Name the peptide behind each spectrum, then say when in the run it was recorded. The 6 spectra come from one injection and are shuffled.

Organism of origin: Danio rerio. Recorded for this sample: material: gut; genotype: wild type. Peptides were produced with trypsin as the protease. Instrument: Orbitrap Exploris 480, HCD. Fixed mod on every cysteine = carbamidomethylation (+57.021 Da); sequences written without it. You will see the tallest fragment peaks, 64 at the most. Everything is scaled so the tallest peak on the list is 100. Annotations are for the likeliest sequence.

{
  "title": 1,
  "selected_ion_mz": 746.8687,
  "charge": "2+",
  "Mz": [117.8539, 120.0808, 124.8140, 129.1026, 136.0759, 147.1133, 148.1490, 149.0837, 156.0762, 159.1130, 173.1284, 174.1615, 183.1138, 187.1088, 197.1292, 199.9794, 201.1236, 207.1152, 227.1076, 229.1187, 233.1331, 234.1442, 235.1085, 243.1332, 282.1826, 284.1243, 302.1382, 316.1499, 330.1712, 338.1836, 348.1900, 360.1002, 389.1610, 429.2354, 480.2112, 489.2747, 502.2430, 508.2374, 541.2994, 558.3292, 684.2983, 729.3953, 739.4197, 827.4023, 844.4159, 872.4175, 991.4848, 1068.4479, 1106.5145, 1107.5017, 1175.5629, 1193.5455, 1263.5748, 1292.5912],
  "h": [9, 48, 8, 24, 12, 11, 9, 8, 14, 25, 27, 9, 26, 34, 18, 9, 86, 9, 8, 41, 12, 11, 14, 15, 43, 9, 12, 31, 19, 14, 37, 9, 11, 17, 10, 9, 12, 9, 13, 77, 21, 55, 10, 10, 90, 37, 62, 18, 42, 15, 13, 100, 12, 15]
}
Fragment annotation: y1 +K (147.1133), y2 +S (234.1442), y3 +N (348.1900), y5 +PI (558.3292), y7 +GN (729.3953), y8 +N(+0.98) (844.4159), y9 +F (991.4848), y10 +D (1106.5145), y11 +S (1193.5455), y12 +V (1292.5912), b2 +IS (201.1236), b5 +VSD (502.2430), y1-18 (129.1026), y3-18 (330.1712), y5-17 (541.2994), y8-17 (827.4023), b2-18 (183.1138), b3-18 (282.1826), a2 (173.1284), internal SV-28 (159.1130), internal SV (187.1088), immonium F (120.0808)
Call: ISVSDFN(+0.98)GNPINSK
Confidence in the match: very strong
Retention time: 80.2 min

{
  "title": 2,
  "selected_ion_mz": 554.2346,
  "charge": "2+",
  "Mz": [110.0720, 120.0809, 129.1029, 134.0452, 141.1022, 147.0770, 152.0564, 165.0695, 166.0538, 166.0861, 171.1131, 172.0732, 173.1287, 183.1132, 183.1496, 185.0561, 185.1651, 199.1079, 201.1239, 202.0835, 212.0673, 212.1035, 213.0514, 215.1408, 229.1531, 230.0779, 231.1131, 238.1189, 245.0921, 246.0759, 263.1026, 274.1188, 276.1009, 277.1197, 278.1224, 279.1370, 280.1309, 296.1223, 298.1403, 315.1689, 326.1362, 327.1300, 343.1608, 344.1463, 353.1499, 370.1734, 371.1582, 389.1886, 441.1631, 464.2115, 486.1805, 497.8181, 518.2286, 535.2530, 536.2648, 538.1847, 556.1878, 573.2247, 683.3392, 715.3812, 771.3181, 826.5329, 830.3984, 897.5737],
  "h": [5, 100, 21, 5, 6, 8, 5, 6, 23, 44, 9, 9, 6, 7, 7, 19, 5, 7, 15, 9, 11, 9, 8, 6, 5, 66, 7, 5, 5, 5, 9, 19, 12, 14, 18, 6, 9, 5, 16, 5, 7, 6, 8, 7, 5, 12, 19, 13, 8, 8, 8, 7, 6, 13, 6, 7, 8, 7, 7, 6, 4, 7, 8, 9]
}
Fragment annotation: y1 +F (166.0861), y2 +N (280.1309), y5 +PTG (535.2530), b2 +DN (230.0779), b3 +I (343.1608), b5 +DD (573.2247), b7 +PT (771.3181), y2-17 (263.1026), y5-17 (518.2286), b2-18 (212.0673), b2-17 (213.0514), b3-17 (326.1362), b4-17 (441.1631), b5-17 (556.1878), a2 (202.0835), a3 (315.1689), internal PT-28 (171.1131), internal GN (172.0732), internal PT (199.1079), internal IDD (344.1463), internal PTGN (370.1734), internal DPTG (371.1582), immonium F (120.0809)
Call: DNIDDPTGNF
Confidence in the match: very strong
Retention time: 89.6 min

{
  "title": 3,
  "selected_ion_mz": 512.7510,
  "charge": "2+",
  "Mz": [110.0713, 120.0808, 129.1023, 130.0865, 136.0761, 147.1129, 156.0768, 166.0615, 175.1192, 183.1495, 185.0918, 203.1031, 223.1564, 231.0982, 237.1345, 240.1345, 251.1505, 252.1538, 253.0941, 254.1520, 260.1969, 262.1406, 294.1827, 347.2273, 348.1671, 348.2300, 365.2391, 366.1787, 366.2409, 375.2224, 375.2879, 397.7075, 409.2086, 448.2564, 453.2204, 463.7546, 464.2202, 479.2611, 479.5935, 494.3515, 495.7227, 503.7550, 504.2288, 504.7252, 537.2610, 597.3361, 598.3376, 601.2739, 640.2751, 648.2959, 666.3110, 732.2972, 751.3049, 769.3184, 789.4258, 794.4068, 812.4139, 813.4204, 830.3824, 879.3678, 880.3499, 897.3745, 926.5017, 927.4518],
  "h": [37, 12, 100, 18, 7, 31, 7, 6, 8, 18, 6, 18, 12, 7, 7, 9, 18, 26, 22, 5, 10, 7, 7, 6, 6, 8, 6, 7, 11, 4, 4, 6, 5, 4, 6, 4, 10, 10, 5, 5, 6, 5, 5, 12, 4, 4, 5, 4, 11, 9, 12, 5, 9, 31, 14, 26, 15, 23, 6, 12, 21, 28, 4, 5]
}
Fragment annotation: y1 +K (147.1129), y2 +D (262.1406), y3 +F (409.2086), y5 +EQ (666.3110), y6 +K (794.4068), y6^2+ (397.7075), b2 +TE (231.0982), y1-18 (129.1023), y1-17 (130.0865), y5-18 (648.2959), y7-18^2+ (453.2204), a2 (203.1031), immonium F (120.0808)
Call: TEKEQFDK
Confidence in the match: very strong
Retention time: 22.1 min

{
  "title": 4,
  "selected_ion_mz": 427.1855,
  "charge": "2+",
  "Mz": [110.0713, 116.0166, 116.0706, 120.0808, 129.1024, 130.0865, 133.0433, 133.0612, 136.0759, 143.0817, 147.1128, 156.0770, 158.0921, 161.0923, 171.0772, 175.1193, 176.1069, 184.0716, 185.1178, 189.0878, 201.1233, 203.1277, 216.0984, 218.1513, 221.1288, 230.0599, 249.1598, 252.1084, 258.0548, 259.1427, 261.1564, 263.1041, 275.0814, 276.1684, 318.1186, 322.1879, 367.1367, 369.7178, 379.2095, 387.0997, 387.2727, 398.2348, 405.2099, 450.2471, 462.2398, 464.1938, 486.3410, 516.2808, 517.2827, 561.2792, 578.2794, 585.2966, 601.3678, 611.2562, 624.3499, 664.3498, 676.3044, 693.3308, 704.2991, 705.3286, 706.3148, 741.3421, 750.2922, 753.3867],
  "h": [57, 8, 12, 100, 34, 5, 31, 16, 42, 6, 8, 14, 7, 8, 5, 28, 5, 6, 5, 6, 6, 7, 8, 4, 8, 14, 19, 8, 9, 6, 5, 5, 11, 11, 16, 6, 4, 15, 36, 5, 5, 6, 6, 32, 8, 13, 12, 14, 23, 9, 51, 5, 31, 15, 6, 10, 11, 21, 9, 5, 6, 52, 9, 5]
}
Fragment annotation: y1 +R (175.1193), y2 +F (322.1879), y3 +G (379.2095), y4 +A (450.2471), y6 +NE (693.3308), b2 +CN (275.0814), y1-17 (158.0921), y5-18 (561.2792), y6-17 (676.3044), b2-17 (258.0548), b3-17 (387.0997), a1 (133.0433), immonium F (120.0808)
Call: CNEAGFR
Confidence in the match: very strong
Retention time: 24.4 min

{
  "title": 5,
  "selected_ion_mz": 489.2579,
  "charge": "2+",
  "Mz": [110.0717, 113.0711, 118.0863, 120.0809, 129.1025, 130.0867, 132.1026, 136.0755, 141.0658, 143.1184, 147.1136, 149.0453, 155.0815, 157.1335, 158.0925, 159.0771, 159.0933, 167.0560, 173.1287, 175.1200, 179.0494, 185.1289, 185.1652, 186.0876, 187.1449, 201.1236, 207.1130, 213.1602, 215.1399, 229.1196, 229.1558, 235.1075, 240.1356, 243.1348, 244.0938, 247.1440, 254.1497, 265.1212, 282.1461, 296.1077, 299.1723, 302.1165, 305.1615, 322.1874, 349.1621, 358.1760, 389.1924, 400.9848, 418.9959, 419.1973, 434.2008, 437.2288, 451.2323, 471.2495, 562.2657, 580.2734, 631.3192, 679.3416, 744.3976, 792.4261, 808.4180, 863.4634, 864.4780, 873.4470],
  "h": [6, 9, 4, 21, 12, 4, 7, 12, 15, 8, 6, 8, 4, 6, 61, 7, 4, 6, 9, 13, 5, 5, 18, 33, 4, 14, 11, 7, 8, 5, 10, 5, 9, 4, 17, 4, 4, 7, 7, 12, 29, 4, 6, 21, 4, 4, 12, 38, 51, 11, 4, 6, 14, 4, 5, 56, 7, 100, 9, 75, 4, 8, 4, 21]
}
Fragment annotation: y1 +R (175.1200), y2 +F (322.1874), y3 +E (451.2323), y4 +E (580.2734), y5 +V (679.3416), y6 +L (792.4261), y7 +A (863.4634), b2 +NA (186.0876), b3 +L (299.1723), y2-17 (305.1615), y3-17 (434.2008), y4-18 (562.2657), b3-17 (282.1461), a2 (158.0925), internal AL-28 (157.1335), internal AL (185.1289), internal LV-28 (185.1652), internal VE-28 (201.1236), internal LV (213.1602), internal VE (229.1196), immonium F (120.0809)
Call: NALVEEFR
Confidence in the match: very strong
Retention time: 58.5 min

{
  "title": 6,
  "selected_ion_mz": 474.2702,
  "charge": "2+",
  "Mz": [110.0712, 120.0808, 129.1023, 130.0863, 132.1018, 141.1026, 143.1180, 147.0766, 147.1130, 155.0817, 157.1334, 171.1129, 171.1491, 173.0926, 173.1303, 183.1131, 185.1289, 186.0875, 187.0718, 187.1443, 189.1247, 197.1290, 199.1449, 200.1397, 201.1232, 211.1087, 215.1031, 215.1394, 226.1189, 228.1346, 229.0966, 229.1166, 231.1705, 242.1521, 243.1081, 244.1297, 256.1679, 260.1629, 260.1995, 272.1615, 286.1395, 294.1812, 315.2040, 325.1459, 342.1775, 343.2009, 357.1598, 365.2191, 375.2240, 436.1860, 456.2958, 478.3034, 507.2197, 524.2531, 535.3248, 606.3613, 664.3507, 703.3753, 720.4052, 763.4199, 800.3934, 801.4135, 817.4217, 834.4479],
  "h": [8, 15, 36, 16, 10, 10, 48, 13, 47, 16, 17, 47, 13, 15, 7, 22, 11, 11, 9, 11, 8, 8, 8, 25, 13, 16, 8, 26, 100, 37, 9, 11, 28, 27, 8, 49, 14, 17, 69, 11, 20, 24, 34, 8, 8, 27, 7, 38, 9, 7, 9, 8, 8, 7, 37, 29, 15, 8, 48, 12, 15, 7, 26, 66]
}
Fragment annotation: y1 +K (147.1130), y2 +F (294.1812), y3 +A (365.2191), y4 +I (478.3034), y5 +G (535.3248), y6 +A (606.3613), y7 +N (720.4052), y8 +N (834.4479), b2 +IN (228.1346), b3 +N (342.1775), y1-18 (129.1023), y1-17 (130.0863), y7-17 (703.3753), y8-17 (817.4217), b2-17 (211.1087), a2 (200.1397), internal AGI (242.1521), internal NAG (243.1081), immonium F (120.0808)
Call: INNAGIAFK
Confidence in the match: very strong
Retention time: 42.2 min